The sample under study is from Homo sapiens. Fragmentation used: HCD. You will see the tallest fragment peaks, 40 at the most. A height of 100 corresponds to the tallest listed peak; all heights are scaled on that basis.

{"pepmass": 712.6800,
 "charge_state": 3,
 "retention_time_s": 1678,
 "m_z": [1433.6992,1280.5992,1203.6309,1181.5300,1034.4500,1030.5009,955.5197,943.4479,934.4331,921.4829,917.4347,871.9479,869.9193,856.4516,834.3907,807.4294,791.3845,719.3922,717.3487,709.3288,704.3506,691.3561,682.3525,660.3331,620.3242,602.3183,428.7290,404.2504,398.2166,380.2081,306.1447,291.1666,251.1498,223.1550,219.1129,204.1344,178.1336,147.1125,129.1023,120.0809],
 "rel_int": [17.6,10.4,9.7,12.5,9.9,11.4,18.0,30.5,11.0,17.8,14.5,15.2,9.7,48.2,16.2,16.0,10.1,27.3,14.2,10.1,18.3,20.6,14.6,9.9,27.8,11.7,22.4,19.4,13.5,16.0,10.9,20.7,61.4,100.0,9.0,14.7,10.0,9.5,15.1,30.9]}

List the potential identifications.
HIFASFN(+0.98)DTFVHVTDLSGK, 90%

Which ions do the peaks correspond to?
147.11 y1, 204.13 y2, 291.17 y3, 404.25 y4, 620.32 y6, 719.39 y7, 856.45 y8, 428.73 y8 2+, 955.52 y9, 1203.63 y11, 602.32 y11 2+, 1433.70 y13, 717.35 y13 2+, 834.39 y15 2+, 869.92 y16 2+, 943.45 y17 2+, 251.15 b2, 398.22 b3, 1034.45 b9, 1181.53 b10, 1280.60 b11, 709.33 b12 2+, 129.10 y1-H2O, 934.43 y17-H2O 2+, 380.21 b3-H2O, 223.16 a2, 219.11 int. FA, 306.14 int. FAS, 120.08 immonium F

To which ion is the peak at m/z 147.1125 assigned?
The peak at m/z 147.1125 is the ion y1, which here means the last residue (K), charge 1+.

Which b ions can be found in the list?
b2, b3, b9, b10, b11 and b12.